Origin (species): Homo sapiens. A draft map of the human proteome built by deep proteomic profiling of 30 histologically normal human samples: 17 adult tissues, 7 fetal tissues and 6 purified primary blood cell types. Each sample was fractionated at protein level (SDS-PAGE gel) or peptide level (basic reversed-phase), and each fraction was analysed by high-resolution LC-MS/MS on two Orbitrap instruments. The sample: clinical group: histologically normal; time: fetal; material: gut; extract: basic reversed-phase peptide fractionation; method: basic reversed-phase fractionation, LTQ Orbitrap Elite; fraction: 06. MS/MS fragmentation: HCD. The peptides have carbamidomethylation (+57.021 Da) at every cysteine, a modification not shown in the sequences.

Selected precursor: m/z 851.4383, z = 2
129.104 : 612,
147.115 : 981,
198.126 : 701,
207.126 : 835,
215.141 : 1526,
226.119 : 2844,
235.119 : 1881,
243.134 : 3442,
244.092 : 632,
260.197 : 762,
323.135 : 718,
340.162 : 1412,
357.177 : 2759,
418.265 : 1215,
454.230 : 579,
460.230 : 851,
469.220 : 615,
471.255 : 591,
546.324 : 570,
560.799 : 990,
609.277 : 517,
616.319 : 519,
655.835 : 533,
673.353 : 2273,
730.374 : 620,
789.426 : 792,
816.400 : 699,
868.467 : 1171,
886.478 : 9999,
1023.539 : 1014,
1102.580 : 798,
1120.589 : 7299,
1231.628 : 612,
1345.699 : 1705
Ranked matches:
  LENPQPHPGWQGTLK, confident
Modifications: none; Elemental formula: C77H116N22O22; Precursor error: -0.8 ppm; Backbone bonds with an ion: 11 of 14; Taxon: Homo sapiens; Precursor neutral mass: 1700.862 Da; Order not fixed by the main ion series: L1-E2, G9-W10, G12-T13
Ions assigned: y1 147.115, internal PH-CO 207.126, a2 215.141, internal PQ 226.119, internal PH 235.119, b2 243.134, internal EN 244.092, y2 260.197, internal NPQ 340.162, b3 357.177, y4 418.265, b4 454.230, internal PQPH 460.230, internal PGWQ 469.220, y5 546.324, y10²⁺ 560.799, y11-NH3²⁺ 616.319, y12²⁺ 673.353, y13²⁺ 730.374, y7 789.426, b7 816.400, y8-H2O 868.467, y8 886.478, y9 1023.539, y10-H2O 1102.580, y10 1120.589, y11-NH3 1231.628, y12 1345.699